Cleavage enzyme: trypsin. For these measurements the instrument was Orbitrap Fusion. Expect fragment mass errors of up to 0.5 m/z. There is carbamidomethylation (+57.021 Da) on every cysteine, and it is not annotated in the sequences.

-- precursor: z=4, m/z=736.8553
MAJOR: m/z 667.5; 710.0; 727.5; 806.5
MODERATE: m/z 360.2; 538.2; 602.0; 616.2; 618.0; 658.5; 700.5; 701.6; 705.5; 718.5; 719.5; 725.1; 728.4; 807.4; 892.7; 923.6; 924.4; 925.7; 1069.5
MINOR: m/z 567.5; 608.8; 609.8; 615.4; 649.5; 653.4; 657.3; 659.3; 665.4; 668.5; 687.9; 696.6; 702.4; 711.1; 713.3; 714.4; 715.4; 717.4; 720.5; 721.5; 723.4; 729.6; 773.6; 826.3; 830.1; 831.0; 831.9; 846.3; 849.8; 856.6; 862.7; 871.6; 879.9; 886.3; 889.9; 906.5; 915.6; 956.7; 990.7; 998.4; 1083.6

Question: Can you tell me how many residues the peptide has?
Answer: 27 amino acid residues.

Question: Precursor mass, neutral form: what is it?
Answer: The m/z less the proton mass (1.00728), all multiplied by 4, is 2943.392 Da.

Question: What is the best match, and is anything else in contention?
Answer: VAVPHTPGLCTSLPDPVKGTECSFSCK
How sure: very high
Runners-up: none

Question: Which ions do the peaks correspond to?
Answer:
538.2 → y14+++ or y9++
658.5 → b13-H2O++
667.5 → b13++
700.5 → y12++
806.5 → y14++
871.6 → b17++
892.7 → y24+++
906.5 → y16++
925.7 → y25+++

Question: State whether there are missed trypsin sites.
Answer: The missed-cleavage count is 1, with no cut after K18.

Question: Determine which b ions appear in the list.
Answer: b13 and b17.

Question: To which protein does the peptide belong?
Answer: Endosome-lysosome associated apoptosis and autophagy regulator 1 (ELAPOR1, A0A9L0RKQ3), residues 70 to 96.

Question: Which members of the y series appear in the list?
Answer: y12, y14, y16, y24 and y25.